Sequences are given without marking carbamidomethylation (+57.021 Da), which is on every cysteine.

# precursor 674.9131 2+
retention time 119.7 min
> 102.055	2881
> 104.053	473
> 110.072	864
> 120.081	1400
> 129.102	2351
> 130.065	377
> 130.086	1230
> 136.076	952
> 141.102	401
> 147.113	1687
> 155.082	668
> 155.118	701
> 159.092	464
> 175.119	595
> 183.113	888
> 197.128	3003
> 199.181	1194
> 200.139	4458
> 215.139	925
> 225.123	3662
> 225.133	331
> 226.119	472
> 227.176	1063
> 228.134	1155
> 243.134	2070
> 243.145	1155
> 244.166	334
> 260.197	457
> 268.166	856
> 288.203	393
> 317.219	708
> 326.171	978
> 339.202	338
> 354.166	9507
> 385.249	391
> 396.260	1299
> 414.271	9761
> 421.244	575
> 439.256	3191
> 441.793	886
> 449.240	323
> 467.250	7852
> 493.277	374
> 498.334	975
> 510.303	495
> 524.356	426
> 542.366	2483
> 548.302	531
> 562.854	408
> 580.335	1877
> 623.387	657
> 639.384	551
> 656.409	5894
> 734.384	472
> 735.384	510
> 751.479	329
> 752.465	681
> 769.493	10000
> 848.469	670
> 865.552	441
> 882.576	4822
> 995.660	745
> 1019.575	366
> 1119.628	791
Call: [Gln->pyro-Glu]-QLELLLNKPGLK (0.50) or [Gln->pyro-Glu]-QLELILNKPGLK (0.50)
The sequence fits with Ile and with Leu.
Measured neutral mass: 1347.812 Da
Interpreted peaks (best match): y_7 at 769.49; y_4 at 414.27; b_3 at 354.17; b_4 at 467.25; y_6 at 656.41; y_8 at 882.58; int. LN-28 at 200.14; b_2 at 225.12; a_4 at 439.26; a_2 at 197.13; E immonium at 102.06; y_5 at 542.37; y_1-18 at 129.10; int. LE at 243.13; b_5 at 580.34; y_1 at 147.11; y_4-18 at 396.26; y_1-17 at 130.09; int. LL-28 at 199.18; int. LN at 228.13; int. NK at 243.15; int. LL at 227.18; a_3 at 326.17; y_9^2 at 498.33; int. LE-28 at 215.14; y_8^2 at 441.79; int. PGL at 268.17; y_9 at 995.66; y_3 at 317.22; y_7-17 at 752.47; int. PG at 155.08; y_6-17 at 639.38; y_2 at 260.20; y_8-17 at 865.55; y_10^2 at 562.85; y_7^2 at 385.25; b_4-18 at 449.24

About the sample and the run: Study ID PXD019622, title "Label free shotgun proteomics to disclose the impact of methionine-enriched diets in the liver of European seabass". Source species: Dicentrarchus labrax. Experimental condition: material: liver; time: 85 days of feeding. Proteolysis: trypsin. Mass spectrometer used: Q Exactive.